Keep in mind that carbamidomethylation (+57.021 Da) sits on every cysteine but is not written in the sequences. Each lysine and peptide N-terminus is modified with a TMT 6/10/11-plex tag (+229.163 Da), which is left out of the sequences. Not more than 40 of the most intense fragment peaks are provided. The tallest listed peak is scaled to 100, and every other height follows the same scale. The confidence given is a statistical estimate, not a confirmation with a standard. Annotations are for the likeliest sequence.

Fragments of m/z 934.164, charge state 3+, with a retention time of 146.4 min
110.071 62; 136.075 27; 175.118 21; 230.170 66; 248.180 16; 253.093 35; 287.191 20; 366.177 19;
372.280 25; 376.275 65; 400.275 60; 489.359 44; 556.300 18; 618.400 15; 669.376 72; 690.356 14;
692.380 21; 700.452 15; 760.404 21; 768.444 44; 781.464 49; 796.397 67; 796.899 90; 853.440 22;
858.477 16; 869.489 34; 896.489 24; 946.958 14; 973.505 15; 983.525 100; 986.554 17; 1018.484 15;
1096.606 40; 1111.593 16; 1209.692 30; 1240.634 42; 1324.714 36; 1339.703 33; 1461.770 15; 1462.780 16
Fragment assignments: imm. H = 110.071, imm. Y = 136.075, whole tag = 230.170, int HD = 253.093, b1 = 287.191, int EVH = 366.177, a2 = 372.280, y1 = 376.275, b2 = 400.275, y2 = 489.359, y3 = 618.400, b5 = 669.376, b6 = 768.444, y4 = 781.464, b13^2 = 796.397, b13^2 13C = 796.899, b7 = 869.489, y5 = 896.489, b8 = 983.525, y7 = 1096.606, b9 = 1111.593, y8 = 1209.692, b10 = 1240.634, y9 = 1324.714, b11 = 1339.703, y10 = 1461.770, y10 13C = 1462.780
Match: GLPGDVTNQEVHDLLSDYELK (99%)
Formula: C118[13C]8H200N28[15N]2O41; Calculated monoisotopic mass: 2799.4696 Da; Bonds covered: 17 of 20; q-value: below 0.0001; Stretches of unproven order: P3-D5, L15-S16

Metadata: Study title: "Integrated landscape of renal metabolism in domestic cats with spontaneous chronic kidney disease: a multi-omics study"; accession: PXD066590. Organism: Felis catus. Recorded for this sample: material: kidney cortex. Protein cleavage by trypsin. Instrument for these spectra: Orbitrap Fusion Lumos.